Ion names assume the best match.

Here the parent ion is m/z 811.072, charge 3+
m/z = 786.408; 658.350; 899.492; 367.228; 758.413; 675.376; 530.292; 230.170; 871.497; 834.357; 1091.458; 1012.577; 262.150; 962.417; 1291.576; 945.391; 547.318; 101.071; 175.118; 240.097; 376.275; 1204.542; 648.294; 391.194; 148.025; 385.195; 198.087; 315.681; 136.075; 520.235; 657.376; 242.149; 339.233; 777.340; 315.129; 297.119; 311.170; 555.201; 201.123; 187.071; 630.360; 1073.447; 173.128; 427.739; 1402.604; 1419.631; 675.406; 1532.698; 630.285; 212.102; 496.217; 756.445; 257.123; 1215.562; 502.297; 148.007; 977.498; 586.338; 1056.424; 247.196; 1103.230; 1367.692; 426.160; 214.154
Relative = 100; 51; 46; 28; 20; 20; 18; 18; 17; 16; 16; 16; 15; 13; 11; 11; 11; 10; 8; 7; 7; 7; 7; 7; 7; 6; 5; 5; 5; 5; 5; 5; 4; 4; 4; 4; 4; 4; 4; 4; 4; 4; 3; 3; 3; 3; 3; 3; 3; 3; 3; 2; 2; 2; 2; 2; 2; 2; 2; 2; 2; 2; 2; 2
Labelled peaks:
175.118 → y1 +R
262.150 → y2 +S
391.194 → y3 +E
520.235 → y4 +E
648.294 → y5 +Q
777.340 → y6 +E
834.357 → y7 +G
962.417 → y8 +Q
1091.458 → y9 +E
1204.542 → y10 +L
1291.576 → y11 +S
1419.631 → y12 +Q
367.228 → b1 +(tmt)-H
530.292 → b2 +Y
658.350 → b3 +Q
786.408 → b4 +Q
899.492 → b5 +L
1012.577 → b6 +L
630.285 → y5-H2O
945.391 → y8-NH3
1073.447 → y9-H2O
1402.604 → y12-NH3
385.195 → b4-NH3++
339.233 → a1
502.297 → a2
630.360 → a3
758.413 → a4
871.497 → a5
173.128 → internal-SL-CO
187.071 → internal-GE
201.123 → internal-SL
214.154 → internal-QL-CO
242.149 → internal-QL
257.123 → internal-QQ
297.119 → internal-EQG-H2O
315.129 → internal-EQG
101.071 → imm(Q)
136.075 → imm(Y)
230.170 → intact tag
Proposed sequence: (tmt)-HYQQLLQSLEQGEQEESR [99%]
Modifications: a TMT 6/10/11-plex tag on the N-terminus; Formula: C100[13C]4H164N29[15N]O37; Matched intensity: 82%; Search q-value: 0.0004; Protein match: Plectin (Plec, Q9QXS1); Taxon: Mus musculus; Precursor neutral mass: 2430.194 Da

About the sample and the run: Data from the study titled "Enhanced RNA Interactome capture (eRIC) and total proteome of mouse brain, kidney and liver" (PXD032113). Taxonomy: Mus musculus. Enzyme used for proteolysis: trypsin. The instrument was Orbitrap Fusion Lumos.